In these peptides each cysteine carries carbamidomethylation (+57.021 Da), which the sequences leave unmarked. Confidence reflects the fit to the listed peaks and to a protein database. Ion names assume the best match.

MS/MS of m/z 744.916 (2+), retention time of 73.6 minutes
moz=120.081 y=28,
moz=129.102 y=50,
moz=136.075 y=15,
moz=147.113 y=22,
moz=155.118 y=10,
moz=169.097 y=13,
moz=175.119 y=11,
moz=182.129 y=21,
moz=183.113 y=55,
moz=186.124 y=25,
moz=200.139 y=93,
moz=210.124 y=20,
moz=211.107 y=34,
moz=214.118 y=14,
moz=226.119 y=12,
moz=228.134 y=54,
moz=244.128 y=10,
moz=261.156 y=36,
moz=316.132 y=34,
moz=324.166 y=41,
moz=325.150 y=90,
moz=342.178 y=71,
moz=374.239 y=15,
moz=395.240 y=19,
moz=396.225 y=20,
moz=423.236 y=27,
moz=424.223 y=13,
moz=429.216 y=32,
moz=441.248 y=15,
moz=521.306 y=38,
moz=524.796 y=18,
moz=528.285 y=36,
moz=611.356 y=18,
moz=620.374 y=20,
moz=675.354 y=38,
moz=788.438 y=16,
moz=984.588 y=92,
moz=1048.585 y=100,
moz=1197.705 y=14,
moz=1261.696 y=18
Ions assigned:
immonium F 120.081
y1-H2O 129.102
y1 147.113
internal PA 169.097
internal VN-CO 186.124
a2 200.139
b2-H2O 210.124
b2-NH3 211.107
internal VN 214.118
b2 228.134
y2-NH3 244.128
y2 261.156
internal PAM[Oxidation] 316.132
b3-H2O 324.166
b3-NH3 325.150
b3 342.178
y3 374.239
b4-H2O 423.236
b4-NH3 424.223
internal PAM[Oxidation]I 429.216
b4 441.248
y4 521.306
y9^2+ 524.796
internal PAM[Oxidation]IV 528.285
y5 620.374
internal PAM[Oxidation]IVF 675.354
y9-CH4SO 984.588
y9 1048.585
y11-CH4SO 1197.705
y11 1261.696
Peptide call: QVNVPAM[Oxidation]IVFINK [firm]
Formula: C68H113N17O18S
Theoretical neutral mass: 1487.8170 Da
Bonds covered: 8 of 12
Organism: Fervidobacterium pennivorans
Neutral mass: 1487.817 Da

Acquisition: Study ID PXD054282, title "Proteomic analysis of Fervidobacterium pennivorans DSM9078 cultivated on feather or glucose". In terms of species, the sample is from Fervidobacterium pennivorans DSM 9078. Recorded for this sample: strain: DSM 9078; genome: CP003260. The protein sample was treated with trypsin for digestion. Acquisition was done on Orbitrap Exploris 480.